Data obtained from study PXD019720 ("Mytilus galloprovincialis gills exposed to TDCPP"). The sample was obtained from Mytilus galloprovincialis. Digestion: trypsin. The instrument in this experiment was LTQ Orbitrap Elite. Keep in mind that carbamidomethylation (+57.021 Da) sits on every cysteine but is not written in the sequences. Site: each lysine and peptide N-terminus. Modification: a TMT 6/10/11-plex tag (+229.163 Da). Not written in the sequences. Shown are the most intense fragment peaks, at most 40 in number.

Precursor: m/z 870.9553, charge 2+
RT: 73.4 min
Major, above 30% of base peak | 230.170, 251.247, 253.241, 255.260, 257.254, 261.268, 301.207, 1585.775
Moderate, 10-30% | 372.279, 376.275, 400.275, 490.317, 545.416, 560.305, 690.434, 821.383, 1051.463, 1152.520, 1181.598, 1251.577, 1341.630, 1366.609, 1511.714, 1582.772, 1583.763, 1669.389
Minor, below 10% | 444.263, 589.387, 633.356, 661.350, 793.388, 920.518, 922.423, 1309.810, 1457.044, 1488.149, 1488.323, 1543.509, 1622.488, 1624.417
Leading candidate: AVCTCTETVNK (0.99)
Calculated mass: 1739.8952 Da | Mass error: +0.5 ppm | Bond coverage: 10 of 10 | Source protein: Uncharacterized protein (AM593_03328, A0A3L5TSG4) | Residues: 48-58 | Observed mass: 1739.896 Da | Order not shown by the fragments: none
Fragment ions:
| m/z | ion |
|---|---|
| 230.17 | whole tag |
| 301.21 | b1 |
| 372.28 | a2 |
| 376.28 | y1 |
| 400.28 | b2 |
| 490.32 | y2 |
| 560.31 | b3 |
| 589.39 | y3 |
| 633.36 | a4 |
| 661.35 | b4 |
| 690.43 | y4 |
| 793.39 | a5 |
| 821.38 | b5 |
| 920.52 | y6 |
| 922.42 | b6 |
| 1051.46 | b7 |
| 1152.52 | b8 |
| 1181.60 | y8 |
| 1251.58 | b9 |
| 1341.63 | y9 |